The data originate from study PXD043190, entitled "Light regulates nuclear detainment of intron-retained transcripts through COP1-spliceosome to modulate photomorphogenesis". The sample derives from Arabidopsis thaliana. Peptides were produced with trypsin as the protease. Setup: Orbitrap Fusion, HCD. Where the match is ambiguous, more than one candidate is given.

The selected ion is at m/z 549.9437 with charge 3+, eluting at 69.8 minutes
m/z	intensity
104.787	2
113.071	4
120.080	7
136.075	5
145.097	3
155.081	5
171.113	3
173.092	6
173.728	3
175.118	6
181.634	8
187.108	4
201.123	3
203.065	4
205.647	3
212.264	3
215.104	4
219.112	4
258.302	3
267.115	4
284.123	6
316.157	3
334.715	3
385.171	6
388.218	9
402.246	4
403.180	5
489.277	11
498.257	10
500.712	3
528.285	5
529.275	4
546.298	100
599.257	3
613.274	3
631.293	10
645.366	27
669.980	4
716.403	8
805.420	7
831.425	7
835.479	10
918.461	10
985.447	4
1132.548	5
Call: ATETIDVSDAVGSNIR (confidence 99%)
PTMs: none
Molecular formula: C67H114N20O28
Theoretical neutral mass: 1646.8111 Da
Matched intensity: 73%
Cleavages seen: 12 of 15
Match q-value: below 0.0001
Residues whose order the peaks leave open: A1-T2, E3-T4, N14-I15
Explained peaks:
* 145.10 = a2
* 155.08 = b2-H2O
* 171.11 = int(AV)
* 173.09 = b2
* 175.12 = y1
* 187.11 = int(VS)
* 203.07 = int(SD)
* 215.10 = int(DV)
* 284.12 = b3-H2O
* 385.17 = b4-H2O
* 402.25 = y3
* 403.18 = b4
* 489.28 = y4
* 498.26 = b5-H2O
* 528.29 = y5-H2O
* 529.28 = y5-NH3
* 546.30 = y5
* 631.29 = b6
* 645.37 = y6
* 716.40 = y7
* 831.43 = y8
* 918.46 = y9
* 985.45 = b10-H2O
* 1132.55 = y11